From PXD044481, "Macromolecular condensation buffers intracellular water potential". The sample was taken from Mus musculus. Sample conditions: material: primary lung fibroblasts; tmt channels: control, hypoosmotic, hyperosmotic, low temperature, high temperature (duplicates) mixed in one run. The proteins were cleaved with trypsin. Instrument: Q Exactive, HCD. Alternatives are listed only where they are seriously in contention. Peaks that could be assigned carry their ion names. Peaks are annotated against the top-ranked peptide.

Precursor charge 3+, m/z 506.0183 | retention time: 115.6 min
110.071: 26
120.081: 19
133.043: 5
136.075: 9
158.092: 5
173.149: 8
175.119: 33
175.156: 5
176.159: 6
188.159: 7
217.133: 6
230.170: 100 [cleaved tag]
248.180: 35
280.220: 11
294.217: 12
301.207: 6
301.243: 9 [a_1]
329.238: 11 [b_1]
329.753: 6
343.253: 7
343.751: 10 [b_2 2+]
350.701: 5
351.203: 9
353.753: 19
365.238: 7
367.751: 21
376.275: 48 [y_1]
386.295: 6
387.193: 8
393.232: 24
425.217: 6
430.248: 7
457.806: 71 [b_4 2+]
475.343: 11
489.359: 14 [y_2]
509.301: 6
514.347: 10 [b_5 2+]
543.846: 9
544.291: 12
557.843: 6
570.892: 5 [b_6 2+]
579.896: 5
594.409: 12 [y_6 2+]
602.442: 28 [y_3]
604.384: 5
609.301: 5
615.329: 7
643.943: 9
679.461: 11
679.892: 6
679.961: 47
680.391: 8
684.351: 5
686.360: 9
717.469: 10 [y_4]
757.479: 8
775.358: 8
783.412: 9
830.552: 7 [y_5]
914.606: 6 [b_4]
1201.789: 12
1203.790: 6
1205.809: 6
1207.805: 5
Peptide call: (+229.16)-VK(+229.16)IDLLK(+229.16) (98%)
Molecular formula: C63[13C]12H133N12[15N]3O16
Calculated monoisotopic mass: 1515.0368 Da
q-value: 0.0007